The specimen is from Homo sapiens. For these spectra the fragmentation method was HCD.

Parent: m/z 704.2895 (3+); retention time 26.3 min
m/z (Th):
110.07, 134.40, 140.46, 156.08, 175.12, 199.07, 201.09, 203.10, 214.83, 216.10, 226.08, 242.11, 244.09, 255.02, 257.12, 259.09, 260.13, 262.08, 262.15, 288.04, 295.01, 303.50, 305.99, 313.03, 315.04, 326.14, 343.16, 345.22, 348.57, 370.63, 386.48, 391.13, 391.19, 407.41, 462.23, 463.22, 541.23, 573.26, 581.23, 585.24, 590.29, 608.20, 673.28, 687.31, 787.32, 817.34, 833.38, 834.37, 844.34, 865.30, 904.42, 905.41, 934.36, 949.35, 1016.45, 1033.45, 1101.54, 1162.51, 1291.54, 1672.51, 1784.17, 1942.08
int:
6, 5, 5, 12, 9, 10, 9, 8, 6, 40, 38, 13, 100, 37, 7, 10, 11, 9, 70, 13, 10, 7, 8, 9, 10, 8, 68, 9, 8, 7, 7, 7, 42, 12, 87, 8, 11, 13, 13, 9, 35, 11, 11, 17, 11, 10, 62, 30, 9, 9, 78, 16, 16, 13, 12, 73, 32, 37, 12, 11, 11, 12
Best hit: NEVSENM[Oxidation]EEEAENQAESR (99%)
Monoisotopic mass: 2109.8393 Da; Matched intensity: 67%; Protein match: Nuclear autoantigenic sperm protein (NASP, P49321); Position in protein: 753-770; Stretches of unproven order: N1-E2, S4-N6, E12-N13
Ions assigned: b2 244.09 | y4 462.23 | y8 904.42 | y9 1033.45 | y2 262.15 | b3 343.16 | y7 833.38 | y3 391.19 | a2 216.10 | b2-18 226.08 | y10 1162.51 | y5 590.29 | y6-17 687.31 | y5-17 573.26 | b8 949.35 | y9-17 1016.45 | y11 1291.54 | b5-18 541.23 | b6 673.28 | internal-EE 259.09 | y1 175.12 | internal-EA 201.09 | internal-NM[Oxidation] 262.08 | b3-17 326.14 | internal-ENM[Oxidation] 391.13